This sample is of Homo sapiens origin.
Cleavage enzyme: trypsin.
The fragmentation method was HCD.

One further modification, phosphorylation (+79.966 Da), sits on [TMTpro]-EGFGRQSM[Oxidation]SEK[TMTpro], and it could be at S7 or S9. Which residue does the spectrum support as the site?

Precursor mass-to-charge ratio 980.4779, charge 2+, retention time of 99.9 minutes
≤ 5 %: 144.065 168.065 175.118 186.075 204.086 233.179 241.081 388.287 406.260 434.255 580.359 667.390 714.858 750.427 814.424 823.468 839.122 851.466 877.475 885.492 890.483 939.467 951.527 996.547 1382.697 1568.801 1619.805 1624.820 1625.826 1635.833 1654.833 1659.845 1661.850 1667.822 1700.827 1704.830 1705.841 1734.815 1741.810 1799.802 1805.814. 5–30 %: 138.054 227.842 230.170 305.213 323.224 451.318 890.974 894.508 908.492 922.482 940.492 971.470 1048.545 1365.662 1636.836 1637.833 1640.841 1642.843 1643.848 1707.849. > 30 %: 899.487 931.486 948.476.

Supporting ion data: y3 at 667.390 and y4 at 814.424. Fit: S7, not S9. The site turns out to be S7: [TMTpro]-EGFGRQS[Phospho]M[Oxidation]SEK[TMTpro].

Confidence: very strong
Interpreted peaks:
931.486: precursor-H3PO4^2+
948.476: precursor-CH4SO^2+
1048.545: b7-H3PO4
305.213: tag ion
451.318: y1
971.470: precursor-H2O^2+
434.255: b1
851.466: b5
750.427: y4-CH4SO
580.359: y2
814.424: y4
667.390: y3
714.858: y10-H3PO4^2+
823.468: a5
406.260: a1